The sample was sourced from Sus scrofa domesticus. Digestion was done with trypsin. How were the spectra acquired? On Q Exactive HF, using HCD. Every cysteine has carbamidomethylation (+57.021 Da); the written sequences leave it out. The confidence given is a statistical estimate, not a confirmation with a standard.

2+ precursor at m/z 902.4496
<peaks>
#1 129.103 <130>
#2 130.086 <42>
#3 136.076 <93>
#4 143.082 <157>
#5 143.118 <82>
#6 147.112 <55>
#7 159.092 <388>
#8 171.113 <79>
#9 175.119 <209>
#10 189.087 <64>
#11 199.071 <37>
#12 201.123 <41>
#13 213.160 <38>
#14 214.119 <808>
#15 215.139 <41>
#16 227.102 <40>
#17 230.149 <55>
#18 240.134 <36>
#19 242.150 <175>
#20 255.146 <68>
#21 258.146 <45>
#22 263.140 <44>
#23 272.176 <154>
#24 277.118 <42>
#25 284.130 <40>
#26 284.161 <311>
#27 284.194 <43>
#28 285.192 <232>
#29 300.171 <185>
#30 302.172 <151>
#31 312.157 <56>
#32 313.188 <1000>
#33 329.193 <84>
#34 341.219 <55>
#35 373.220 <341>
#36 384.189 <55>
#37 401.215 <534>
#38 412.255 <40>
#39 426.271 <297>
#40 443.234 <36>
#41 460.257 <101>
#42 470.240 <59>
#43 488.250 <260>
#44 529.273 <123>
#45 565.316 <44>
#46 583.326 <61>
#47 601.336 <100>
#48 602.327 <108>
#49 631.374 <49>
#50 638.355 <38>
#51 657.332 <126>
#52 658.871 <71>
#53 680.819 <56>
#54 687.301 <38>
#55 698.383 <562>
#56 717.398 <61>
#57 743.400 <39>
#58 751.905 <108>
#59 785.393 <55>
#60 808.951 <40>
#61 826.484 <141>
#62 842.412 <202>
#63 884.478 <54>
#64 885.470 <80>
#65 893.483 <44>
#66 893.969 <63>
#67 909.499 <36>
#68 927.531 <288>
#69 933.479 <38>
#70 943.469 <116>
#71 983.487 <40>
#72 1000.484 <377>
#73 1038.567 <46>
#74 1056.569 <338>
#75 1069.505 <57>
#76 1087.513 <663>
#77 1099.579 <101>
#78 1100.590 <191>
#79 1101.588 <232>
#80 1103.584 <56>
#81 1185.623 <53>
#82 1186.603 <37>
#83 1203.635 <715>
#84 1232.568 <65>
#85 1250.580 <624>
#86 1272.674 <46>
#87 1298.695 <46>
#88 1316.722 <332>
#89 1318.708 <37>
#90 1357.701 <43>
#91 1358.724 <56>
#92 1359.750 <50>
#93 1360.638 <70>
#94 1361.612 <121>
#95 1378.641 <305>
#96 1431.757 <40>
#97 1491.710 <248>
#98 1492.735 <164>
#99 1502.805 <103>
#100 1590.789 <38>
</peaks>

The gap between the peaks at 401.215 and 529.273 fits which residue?
With a residue mass of 128.059, glutamine (Q) matches the gap of 128.058.

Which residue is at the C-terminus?
Arginine (R).

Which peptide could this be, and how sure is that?
[Carbamyl]-VAVLQYSGTGQQQPER
Chance of being right: 0.85

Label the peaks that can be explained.
175.119 = y1 | 401.215 = y3 | 529.273 = y4 | 657.332 = y5 | 785.393 = y6 | 842.412 = y7 | 1000.484 = y9 | 1087.513 = y10 | 1250.580 = y11 | 1378.641 = y12 | 1491.710 = y13 | 1590.789 = y14 | 143.082 = b1 | 214.119 = b2 | 313.188 = b3 | 426.271 = b4 | 717.398 = b6 | 384.189 = y3-NH3 | 1069.505 = y10-H2O | 1232.568 = y11-H2O | 1361.612 = y12-NH3 | 680.819 = y12-H2O²⁺ | 285.192 = a3 | 143.118 = AV-CO internal | 171.113 = AV internal | 213.160 = VL internal | 227.102 = PE internal | 242.150 = LQ internal | 341.219 = VLQ internal | 412.255 = AVLQ internal | 136.076 = Imm-Y

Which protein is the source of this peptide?
Collagen alpha-1(VI) chain (A0A480QX91), residues 994 to 1009; number of other genes with the same peptide: 6.

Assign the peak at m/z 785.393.
At m/z 785.393: y6, corresponding to the last 6 residues (QQQPER), charge 1+.

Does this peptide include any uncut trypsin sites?
None.